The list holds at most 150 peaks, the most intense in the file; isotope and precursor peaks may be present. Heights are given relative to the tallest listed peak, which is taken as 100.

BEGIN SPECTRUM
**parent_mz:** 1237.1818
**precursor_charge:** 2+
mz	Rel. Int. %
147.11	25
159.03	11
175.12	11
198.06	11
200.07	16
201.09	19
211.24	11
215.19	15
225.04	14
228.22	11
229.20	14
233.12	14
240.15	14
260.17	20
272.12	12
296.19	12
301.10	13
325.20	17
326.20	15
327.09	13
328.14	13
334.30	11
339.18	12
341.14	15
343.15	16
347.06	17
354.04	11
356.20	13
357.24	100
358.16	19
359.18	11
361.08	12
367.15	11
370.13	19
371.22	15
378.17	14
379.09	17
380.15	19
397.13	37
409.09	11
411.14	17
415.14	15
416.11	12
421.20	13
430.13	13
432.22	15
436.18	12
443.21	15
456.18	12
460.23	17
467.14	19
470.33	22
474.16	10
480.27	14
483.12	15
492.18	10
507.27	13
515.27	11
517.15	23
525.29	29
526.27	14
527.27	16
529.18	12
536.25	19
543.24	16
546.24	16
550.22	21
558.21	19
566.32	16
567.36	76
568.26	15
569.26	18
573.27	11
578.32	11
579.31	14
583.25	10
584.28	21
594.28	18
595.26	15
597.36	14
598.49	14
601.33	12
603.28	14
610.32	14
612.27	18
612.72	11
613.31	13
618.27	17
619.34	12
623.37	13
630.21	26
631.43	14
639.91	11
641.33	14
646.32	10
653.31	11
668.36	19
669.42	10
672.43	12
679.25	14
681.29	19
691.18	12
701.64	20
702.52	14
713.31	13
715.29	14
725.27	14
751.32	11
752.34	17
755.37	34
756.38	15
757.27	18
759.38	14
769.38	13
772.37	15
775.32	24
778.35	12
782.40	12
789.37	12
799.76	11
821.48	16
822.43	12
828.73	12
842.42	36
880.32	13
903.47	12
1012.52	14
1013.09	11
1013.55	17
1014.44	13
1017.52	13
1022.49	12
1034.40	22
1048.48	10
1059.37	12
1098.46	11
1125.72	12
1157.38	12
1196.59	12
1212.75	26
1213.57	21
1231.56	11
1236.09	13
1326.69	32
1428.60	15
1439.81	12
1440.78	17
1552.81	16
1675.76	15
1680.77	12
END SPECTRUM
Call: ELTAQSYQLLNSLGLSSTPIPLK
Estimated confidence: firm, 99%
Chemical formula: C111H185N27O36
Explained intensity: 33%
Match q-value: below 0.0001
From protein: Uncharacterized protein (Tery_3109, Q10ZT2)
Position in protein: 13-35
Protein's organism: Trichodesmium erythraeum
Measured neutral mass: 2472.349 Da
Order not shown by the fragments: E1-A4, Y7-Q8, G14-L15
Labelled peaks: 147.11 -> y1 | 260.17 -> y2 | 357.24 -> y3 | 470.33 -> y4 | 567.36 -> y5 | 668.36 -> y6 | 755.37 -> y7 | 842.42 -> y8 | 1012.52 -> y10 | 1125.72 -> y11 | 1212.75 -> y12 | 1326.69 -> y13 | 1439.81 -> y14 | 1552.81 -> y15 | 415.14 -> b4 | 543.24 -> b5 | 630.21 -> b6 | 1034.40 -> b9 | 339.18 -> y3-H2O | 225.04 -> b2-H2O | 397.13 -> b4-H2O | 525.29 -> b5-H2O | 612.27 -> b6-H2O | 775.32 -> b7-H2O | 903.47 -> b8-H2O | 1017.52 -> b9-NH3 | 215.19 -> a2 | 515.27 -> a5 | 358.16 -> y3 13C | 568.26 -> y5 13C | 669.42 -> y6 13C | 756.38 -> y7 13C | 1213.57 -> y12 13C

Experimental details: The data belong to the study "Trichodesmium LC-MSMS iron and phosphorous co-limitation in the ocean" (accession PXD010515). Organism of origin: Trichodesmium erythraeum IMS101. Sample conditions: strain: IMS101. The proteins were cleaved with trypsin. Data acquired on Orbitrap Fusion. Expect fragment mass errors of up to 0.5 m/z.